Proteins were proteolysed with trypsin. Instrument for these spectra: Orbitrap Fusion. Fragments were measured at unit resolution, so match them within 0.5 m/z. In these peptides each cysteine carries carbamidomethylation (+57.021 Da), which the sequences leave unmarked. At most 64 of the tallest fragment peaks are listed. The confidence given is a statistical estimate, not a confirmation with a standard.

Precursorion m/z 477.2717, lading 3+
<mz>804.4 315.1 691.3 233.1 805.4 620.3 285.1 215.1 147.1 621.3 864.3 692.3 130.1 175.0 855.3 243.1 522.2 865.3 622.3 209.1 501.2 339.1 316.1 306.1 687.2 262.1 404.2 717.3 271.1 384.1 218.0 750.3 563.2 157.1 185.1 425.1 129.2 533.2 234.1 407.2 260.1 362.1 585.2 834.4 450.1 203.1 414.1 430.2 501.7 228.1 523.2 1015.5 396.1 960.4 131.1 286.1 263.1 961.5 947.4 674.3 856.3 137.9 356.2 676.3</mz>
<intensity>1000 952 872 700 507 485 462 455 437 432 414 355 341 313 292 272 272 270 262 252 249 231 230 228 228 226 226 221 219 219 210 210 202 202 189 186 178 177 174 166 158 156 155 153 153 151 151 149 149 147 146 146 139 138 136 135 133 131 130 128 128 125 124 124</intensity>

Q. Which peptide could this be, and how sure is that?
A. IEINGVIASETRK (confidence 0.99)

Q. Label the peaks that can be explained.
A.
y7: 804.4
y6: 691.3
y7 M+1: 805.4
y5: 620.3
y2-H2O: 285.1
a2: 215.1
y1: 147.1
y6 M+1: 692.3
b2: 243.1
y3: 404.2
y4: 533.2
y9: 960.4
y6-NH3: 674.3
b3: 356.2

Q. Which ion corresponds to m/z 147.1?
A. That peak, m/z 147.1, is y1: the last residue (K), charge 1+.